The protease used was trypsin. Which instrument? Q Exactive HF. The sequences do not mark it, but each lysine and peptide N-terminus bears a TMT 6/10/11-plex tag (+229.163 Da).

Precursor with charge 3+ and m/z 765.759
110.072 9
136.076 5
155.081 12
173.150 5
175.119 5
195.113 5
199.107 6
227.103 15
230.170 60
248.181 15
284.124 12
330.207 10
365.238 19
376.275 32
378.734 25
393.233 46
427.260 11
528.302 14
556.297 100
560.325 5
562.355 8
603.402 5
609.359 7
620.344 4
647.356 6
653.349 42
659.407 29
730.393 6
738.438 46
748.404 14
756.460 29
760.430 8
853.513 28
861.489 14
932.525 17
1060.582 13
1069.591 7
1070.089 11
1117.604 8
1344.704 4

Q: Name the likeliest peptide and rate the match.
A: TQTSTLAQGPEVPPPWK
Conf.: 99%

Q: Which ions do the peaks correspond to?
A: {"230.170": "tag ion", "284.124": "int. GPE", "330.207": "y3(2+)", "376.275": "y1", "378.734": "y4(2+)", "427.260": "y5(2+)", "560.325": "b3", "562.355": "y2", "647.356": "b4", "659.407": "y3", "730.393": "b5-H2O", "748.404": "b5", "756.460": "y4", "853.513": "y5", "861.489": "b6", "932.525": "b7", "1060.582": "b8", "1117.604": "b9"}